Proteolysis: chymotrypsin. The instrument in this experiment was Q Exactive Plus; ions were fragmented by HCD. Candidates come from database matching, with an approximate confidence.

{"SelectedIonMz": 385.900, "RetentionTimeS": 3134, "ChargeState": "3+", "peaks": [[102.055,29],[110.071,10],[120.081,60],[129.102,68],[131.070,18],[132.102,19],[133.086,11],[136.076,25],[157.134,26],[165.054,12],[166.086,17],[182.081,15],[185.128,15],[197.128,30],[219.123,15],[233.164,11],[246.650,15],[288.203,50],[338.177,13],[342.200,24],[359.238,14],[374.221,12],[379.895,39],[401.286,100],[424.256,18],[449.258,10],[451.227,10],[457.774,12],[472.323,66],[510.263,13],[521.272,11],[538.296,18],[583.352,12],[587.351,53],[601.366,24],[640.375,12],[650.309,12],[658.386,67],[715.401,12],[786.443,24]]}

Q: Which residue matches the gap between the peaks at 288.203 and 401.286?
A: The separation is 113.083, consistent with leucine or isoleucine (L/I) at residue mass 113.084.

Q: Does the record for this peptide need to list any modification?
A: None.

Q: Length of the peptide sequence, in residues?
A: 10 residues in total.

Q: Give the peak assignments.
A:
| m/z | ion |
|---|---|
| 132.102 | y1 +L |
| 288.203 | y2 +R |
| 401.286 | y3 +L |
| 472.323 | y4 +A |
| 601.366 | y5 +E |
| 786.443 | y7 +AN |
| 457.774 | y8^2 +K |
| 583.352 | y5-H2O |
| 449.258 | y8-NH3^2 |
| 424.256 | b4-NH3 |
| 538.296 | b5-NH3 |
| 379.895 | precursor-H2O^3 |
| 102.055 | immonium E |

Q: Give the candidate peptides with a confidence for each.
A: {"QLKANEALRL": "near certain"}

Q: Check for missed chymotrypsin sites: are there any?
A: 2; cleavage was missed after L2 and L8.

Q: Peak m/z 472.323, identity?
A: Ion: y4. m/z: 472.323. Corresponds to the last 4 residues (ALRL), charge 1+.